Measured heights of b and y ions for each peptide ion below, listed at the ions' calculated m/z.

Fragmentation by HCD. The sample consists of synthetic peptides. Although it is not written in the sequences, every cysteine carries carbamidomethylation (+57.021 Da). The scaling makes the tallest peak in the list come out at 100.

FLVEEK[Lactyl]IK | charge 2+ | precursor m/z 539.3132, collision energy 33
-----
147.11 = 10 = y1+
260.20 = 5 = y2+
261.16 = 36 = b2+
360.23 = 2 = b3+
409.24 = 2 = y6++
460.31 = 9 = y3+
589.36 = 18 = y4+
718.40 = 47 = y5+
817.47 = 100 = y6+
930.55 = 16 = y7+
931.51 = 15 = b7+
-----

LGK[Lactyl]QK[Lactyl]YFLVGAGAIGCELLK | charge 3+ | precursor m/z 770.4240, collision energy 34
-----
147.11 = 20 = y1+
171.11 = 3 = b2+
187.14 = 3 = y3++
260.20 = 16 = y2+
350.21 = 8 = b5++
371.23 = 17 = b3+
373.28 = 11 = y3+
431.74 = 17 = b6++
499.29 = 16 = b4+
502.32 = 14 = y4+
505.27 = 20 = b7++
561.81 = 20 = b8++
611.35 = 7 = b9++
639.86 = 12 = b10++
675.38 = 3 = b11++
699.40 = 38 = b5+
719.38 = 19 = y6+
862.47 = 63 = b6+
903.50 = 5 = y8+
960.52 = 28 = y9+
1009.54 = 100 = b7+
1088.58 = 24 = y11+
1122.62 = 51 = b8+
1221.69 = 7 = b9+
1278.71 = 3 = b10+
-----

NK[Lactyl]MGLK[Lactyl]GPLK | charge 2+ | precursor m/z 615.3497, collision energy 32
-----
147.11 = 44 = y1+
260.20 = 8 = y2+
315.17 = 100 = b2+
357.25 = 7 = y3+
414.27 = 20 = y4+
446.21 = 18 = b3+
458.27 = 1 = y8++
542.30 = 4 = b9++
614.39 = 35 = y5+
784.49 = 43 = y7+
915.53 = 71 = y8+
970.50 = 3 = b8+
1115.65 = 3 = y9+
-----

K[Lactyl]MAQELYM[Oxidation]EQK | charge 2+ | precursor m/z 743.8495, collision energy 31
-----
147.11 = 45 = y1+
275.17 = 20 = y2+
332.16 = 100 = b2+
403.20 = 90 = b3+
404.21 = 18 = y3+
531.26 = 4 = b4+
551.25 = 21 = y4+
660.30 = 22 = b5+
714.31 = 39 = y5+
773.39 = 2 = b6+
827.40 = 44 = y6+
936.45 = 11 = b7+
956.44 = 34 = y7+
1084.50 = 39 = y8+
1155.54 = 99 = y9+
1286.58 = 11 = y10+
1340.59 = 4 = b10+
-----

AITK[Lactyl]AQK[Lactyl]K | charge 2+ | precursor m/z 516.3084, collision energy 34
-----
147.11 = 20 = y1+
185.13 = 48 = b2+
286.18 = 5 = b3+
343.20 = 1 = b6++
347.23 = 30 = y2+
373.72 = 8 = y5++
424.25 = 20 = y6++
443.26 = 15 = b7++
475.29 = 13 = y3+
480.79 = 2 = y7++
486.29 = 1 = b4+
546.32 = 71 = y4+
557.33 = 1 = b5+
746.44 = 34 = y5+
847.49 = 100 = y6+
960.57 = 2 = y7+
-----

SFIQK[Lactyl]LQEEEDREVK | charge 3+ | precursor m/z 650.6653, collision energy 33
-----
147.11 = 35 = y1+
235.11 = 100 = b2+
246.18 = 27 = y2+
266.17 = 3 = y4++
348.19 = 12 = b3+
452.72 = 3 = y7++
476.25 = 3 = b4+
517.24 = 5 = y8++
531.32 = 29 = y4+
581.27 = 15 = y9++
637.81 = 33 = y10++
646.35 = 12 = y5+
676.37 = 5 = b5+
737.87 = 66 = y11++
775.39 = 15 = y6+
801.90 = 52 = y12++
858.44 = 61 = y13++
902.44 = 4 = b14++
904.44 = 29 = y7+
1033.48 = 43 = y8+
1161.54 = 46 = y9+
1274.62 = 49 = y10+
1474.74 = 22 = y11+
-----

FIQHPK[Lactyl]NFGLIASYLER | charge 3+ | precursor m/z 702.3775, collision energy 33
-----
175.12 = 56 = y1+
261.16 = 16 = b2+
417.25 = 16 = y3+
526.28 = 15 = b4+
580.31 = 19 = y4+
667.34 = 52 = y5+
738.38 = 100 = y6+
851.46 = 41 = y7+
1021.57 = 16 = y9+
1141.58 = 37 = b9+
1254.66 = 46 = b10+
-----

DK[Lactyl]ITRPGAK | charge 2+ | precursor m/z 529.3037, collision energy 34
-----
147.11 = 15 = y1+
218.15 = 5 = y2+
275.17 = 3 = y3+
316.15 = 60 = b2+
371.73 = 4 = y7++
372.22 = 24 = y4+
429.23 = 9 = b3+
471.79 = 16 = y8++
528.33 = 14 = y5+
530.28 = 2 = b4+
629.37 = 85 = y6+
686.38 = 18 = b5+
742.46 = 100 = y7+
840.46 = 3 = b7+
911.49 = 10 = b8+
-----

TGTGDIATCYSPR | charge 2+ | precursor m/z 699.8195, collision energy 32
-----
159.08 = 39 = b2+
175.12 = 100 = y1+
260.12 = 10 = b3+
272.17 = 22 = y2+
359.20 = 27 = y3+
427.69 = 2 = y7++
432.17 = 13 = b5+
522.27 = 28 = y4+
545.26 = 20 = b6+
570.26 = 9 = y10++
616.29 = 2 = b7+
682.30 = 19 = y5+
717.34 = 5 = b8+
783.35 = 50 = y6+
854.38 = 66 = y7+
967.47 = 37 = y8+
1040.44 = 4 = b10+
1082.49 = 8 = y9+
1139.52 = 24 = y10+
1240.56 = 9 = y11+
-----

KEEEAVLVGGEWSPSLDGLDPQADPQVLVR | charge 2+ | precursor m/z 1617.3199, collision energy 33
-----
175.12 = 6 = y1+
258.14 = 5 = b2+
387.19 = 2 = b3+
387.27 = 4 = y3+
587.27 = 5 = b5+
686.34 = 15 = b6+
711.45 = 100 = y6+
799.42 = 13 = b7+
826.48 = 4 = y7+
898.49 = 16 = b8+
955.51 = 4 = b9+
1122.63 = 66 = y10+
1141.57 = 6 = b11+
1327.65 = 4 = b12+
1407.76 = 12 = y13+
1414.68 = 5 = b13+
1522.79 = 3 = y14+
1819.95 = 5 = y17+
1906.99 = 4 = y18+
-----